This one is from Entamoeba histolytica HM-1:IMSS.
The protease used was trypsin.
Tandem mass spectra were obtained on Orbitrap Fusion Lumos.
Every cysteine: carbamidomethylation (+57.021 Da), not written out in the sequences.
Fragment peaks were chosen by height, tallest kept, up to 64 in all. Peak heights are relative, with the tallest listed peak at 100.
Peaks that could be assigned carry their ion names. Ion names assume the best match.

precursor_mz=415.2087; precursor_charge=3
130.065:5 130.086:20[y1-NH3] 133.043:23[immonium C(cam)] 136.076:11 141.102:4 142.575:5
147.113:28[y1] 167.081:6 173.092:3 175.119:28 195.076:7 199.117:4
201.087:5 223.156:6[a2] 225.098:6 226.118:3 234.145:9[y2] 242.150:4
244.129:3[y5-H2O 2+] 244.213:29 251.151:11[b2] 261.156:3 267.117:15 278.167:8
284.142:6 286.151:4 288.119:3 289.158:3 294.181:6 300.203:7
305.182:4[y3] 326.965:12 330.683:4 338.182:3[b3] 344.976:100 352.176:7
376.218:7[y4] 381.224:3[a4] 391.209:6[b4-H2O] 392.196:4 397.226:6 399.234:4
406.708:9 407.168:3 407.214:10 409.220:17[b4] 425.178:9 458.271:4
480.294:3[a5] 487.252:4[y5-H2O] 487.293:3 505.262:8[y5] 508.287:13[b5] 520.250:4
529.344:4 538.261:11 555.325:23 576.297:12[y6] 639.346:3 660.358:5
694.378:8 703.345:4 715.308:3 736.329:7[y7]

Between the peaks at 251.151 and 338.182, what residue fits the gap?
Gap of 87.031 observed, consistent with residue mass 87.032 for serine (S).

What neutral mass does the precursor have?
With 1.00728 as the proton mass, (m/z − 1.00728) × 3 = 1242.604 Da.

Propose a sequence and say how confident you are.
HLSAVCAEAASK (high, 99%)